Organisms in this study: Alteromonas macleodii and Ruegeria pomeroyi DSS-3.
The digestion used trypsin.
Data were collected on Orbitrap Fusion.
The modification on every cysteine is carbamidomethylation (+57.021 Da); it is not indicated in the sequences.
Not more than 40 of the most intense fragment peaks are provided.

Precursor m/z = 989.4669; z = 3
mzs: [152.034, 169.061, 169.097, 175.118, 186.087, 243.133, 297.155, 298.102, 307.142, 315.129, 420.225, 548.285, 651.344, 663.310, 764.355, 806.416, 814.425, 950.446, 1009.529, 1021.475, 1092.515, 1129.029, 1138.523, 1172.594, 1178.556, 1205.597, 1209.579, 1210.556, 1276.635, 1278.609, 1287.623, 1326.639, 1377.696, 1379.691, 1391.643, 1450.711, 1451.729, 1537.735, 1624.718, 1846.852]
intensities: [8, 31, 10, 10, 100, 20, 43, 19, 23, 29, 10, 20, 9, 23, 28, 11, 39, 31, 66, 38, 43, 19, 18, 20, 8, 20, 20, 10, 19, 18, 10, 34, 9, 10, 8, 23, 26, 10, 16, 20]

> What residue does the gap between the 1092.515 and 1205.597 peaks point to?
Gap: 113.082 | Match: leucine or isoleucine (L/I) | Residue mass: 113.084

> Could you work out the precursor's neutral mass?
Result 2965.379 Da; calc: (m/z − 1.00728) × 3.

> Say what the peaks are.
* 307.142 = y(2)
* 420.225 = y(3)
* 548.285 = y(4)
* 663.310 = y(5)
* 764.355 = y(6)
* 950.446 = y(7)
* 1021.475 = y(8)
* 1092.515 = y(9)
* 1205.597 = y(10)
* 1276.635 = y(11)
* 1377.696 = y(12)
* 1846.852 = y(16)
* 1129.029 = y(20)++
* 1178.556 = y(21)++
* 1326.639 = y(24)++
* 186.087 = b(2)
* 315.129 = b(3)
* 169.061 = b(2)-NH3
* 298.102 = b(3)-NH3
* 169.097 = int(PA)
* 297.155 = int(PAQ)

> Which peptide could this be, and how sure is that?
GQEPAQVSSVHPDEQTALAAWTDQLCK
Confidence: secure

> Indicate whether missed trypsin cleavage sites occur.
Count: 0.